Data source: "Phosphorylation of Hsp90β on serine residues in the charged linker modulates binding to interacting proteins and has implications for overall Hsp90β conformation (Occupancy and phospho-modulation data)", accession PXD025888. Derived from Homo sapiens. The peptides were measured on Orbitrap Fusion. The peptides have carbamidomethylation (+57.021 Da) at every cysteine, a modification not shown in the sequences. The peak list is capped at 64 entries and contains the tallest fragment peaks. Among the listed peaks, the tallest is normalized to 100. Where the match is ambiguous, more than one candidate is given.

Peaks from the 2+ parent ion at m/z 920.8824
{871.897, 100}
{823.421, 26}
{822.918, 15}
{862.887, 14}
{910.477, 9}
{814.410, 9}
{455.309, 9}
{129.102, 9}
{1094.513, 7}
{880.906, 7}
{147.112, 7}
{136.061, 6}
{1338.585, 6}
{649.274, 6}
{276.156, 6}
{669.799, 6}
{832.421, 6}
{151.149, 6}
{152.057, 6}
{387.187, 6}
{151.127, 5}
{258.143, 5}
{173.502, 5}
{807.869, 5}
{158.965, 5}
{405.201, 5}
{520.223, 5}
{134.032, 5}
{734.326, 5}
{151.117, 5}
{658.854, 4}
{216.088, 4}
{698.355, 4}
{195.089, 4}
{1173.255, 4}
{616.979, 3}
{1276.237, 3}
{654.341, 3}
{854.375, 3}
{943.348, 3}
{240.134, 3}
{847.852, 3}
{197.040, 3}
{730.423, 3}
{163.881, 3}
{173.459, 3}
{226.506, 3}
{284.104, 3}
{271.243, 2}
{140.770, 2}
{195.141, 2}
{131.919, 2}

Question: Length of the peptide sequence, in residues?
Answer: Residue count: 15.

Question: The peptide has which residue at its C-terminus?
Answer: That is lysine (K).

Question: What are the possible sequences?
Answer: AVKRPNEDS[Phospho]DEDEEK, 99%

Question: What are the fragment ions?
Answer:
147.112,y1
276.156,y2
405.201,y3
520.223,y4
649.274,y5
455.309,b4
910.477,b8
847.852,b14²⁺
129.102,y1-H2O
258.143,y2-H2O
387.187,y3-H2O
1094.513,b10-H3PO4
1338.585,b12-H3PO4
669.799,b12-H3PO4²⁺
734.326,b13-H3PO4²⁺
871.897,p-H3PO4²⁺

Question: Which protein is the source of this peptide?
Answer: Cleavage stimulation factor subunit 3 (CSTF3, Q12996), residues 683 to 697.

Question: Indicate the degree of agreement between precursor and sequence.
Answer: m/z calculated: 920.8835. Resulting error: -1.2 ppm.